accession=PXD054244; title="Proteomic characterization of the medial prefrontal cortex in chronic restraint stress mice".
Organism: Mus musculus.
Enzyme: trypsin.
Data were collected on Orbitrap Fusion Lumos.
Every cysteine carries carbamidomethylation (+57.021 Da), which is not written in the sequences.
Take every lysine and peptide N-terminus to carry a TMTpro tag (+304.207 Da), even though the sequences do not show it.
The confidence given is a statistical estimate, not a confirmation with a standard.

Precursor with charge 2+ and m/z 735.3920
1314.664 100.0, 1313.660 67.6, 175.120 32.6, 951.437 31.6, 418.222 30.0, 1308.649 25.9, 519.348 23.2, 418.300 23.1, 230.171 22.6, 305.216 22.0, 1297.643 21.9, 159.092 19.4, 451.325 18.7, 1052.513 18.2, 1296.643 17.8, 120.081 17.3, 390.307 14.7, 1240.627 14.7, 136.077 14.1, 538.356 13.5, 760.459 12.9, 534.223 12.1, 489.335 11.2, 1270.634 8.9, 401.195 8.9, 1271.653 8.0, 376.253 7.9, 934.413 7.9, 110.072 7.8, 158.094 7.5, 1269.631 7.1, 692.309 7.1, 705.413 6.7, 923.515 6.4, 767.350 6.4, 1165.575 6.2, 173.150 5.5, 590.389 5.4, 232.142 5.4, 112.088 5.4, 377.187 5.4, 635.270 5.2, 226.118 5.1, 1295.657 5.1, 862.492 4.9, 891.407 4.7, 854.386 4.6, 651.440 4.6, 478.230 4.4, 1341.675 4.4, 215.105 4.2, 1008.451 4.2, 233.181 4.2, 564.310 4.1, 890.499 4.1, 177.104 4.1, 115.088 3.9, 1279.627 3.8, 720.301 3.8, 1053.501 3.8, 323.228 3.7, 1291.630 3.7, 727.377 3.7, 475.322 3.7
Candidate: LTPSGYEWGR [99%]
Modified residues: only the fixed ones; Molecular formula: C61[13C]7H101N15[15N]2O19; Mass error: +4.0 ppm; Backbone bonds with an ion: 9 of 9; From protein: Pre-mRNA-processing-splicing factor 8 (Prpf8, Q99PV0); Organism: Mus musculus; Neutral mass: 1468.769 Da; Residues whose order the peaks leave open: none
Identified fragments:
m/z 175.120: y1
m/z 951.437: y8
m/z 418.222: y3
m/z 519.348: b2
m/z 418.300: b1
m/z 305.216: whole tag
m/z 159.092: immonium W
m/z 390.307: a1
m/z 136.077: immonium Y
m/z 760.459: b5
m/z 534.223: PSGYE internal
m/z 401.195: y3-NH3
m/z 934.413: y8-NH3
m/z 158.094: y1-NH3
m/z 923.515: b6
m/z 767.350: y6
m/z 232.142: y2
m/z 112.088: immonium R-NH3
m/z 1295.657: b9
m/z 854.386: y7
m/z 720.301: PSGYEW internal